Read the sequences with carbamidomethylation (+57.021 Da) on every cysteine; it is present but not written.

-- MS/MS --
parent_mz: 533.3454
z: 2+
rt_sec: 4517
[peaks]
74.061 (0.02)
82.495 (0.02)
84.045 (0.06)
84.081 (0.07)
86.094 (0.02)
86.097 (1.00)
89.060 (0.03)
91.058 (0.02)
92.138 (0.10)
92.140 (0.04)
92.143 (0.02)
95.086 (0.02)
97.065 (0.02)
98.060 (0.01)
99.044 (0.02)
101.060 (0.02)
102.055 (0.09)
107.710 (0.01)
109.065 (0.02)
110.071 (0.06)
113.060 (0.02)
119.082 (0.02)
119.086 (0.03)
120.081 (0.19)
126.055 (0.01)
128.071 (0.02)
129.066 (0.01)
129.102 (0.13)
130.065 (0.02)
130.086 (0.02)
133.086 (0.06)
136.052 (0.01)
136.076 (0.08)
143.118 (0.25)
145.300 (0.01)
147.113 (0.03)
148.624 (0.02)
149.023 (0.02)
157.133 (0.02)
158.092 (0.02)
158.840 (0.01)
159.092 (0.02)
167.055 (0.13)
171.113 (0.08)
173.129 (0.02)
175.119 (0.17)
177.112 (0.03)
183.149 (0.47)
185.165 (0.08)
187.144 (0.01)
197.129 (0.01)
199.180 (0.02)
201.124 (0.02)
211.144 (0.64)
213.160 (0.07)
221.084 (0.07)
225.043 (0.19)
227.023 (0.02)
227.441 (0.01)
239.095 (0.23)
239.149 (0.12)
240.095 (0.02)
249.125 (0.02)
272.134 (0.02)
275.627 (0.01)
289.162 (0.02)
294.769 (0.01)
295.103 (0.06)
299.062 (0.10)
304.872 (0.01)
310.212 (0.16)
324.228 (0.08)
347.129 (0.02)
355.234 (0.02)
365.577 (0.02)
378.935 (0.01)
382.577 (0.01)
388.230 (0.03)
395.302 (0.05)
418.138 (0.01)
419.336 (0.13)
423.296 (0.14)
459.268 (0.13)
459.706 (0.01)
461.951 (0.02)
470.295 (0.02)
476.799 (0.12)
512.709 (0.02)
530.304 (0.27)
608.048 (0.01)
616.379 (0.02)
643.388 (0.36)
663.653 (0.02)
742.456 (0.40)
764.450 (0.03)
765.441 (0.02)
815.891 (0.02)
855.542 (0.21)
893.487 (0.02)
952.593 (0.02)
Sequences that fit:
1. LPIVLAAVNR (0.99)
Modified residues: none | Theoretical neutral mass: 1064.6706 Da | Intensity explained: 62% | Taxon: Acetivibrio thermocellus | Precursor neutral mass: 1064.676 Da
What each peak is: 86.097 = imm L/I, 211.144 = b2, 183.149 = a2, 742.456 = y7, 643.388 = y6, 530.304 = y5, 143.118 = internal AV-CO, 855.542 = y8, 175.119 = y1, 310.212 = internal PIV, 423.296 = b4, 459.268 = y4, 476.799 = y9^2+, 324.228 = b3, 171.113 = internal AV, 185.165 = internal IV-CO, 213.160 = internal IV, 395.302 = a4, 388.230 = y3, 289.162 = y2, 952.593 = y9, 355.234 = internal VLAA, 158.092 = y1-NH3, 272.134 = y2-NH3

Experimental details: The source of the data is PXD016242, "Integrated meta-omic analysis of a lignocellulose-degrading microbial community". Experimental condition: organism: SEM1b microbial consortium (Ruminiclostridium thermocellum, Coprothermobacter proteolyticus, Methanothermobacter thermautotrophicus and others); material: cells from culture; medium: spruce cellulose medium; time: 23 h. Proteins were digested with trypsin. Instrument used: Q Exactive. Fragmentation used: HCD.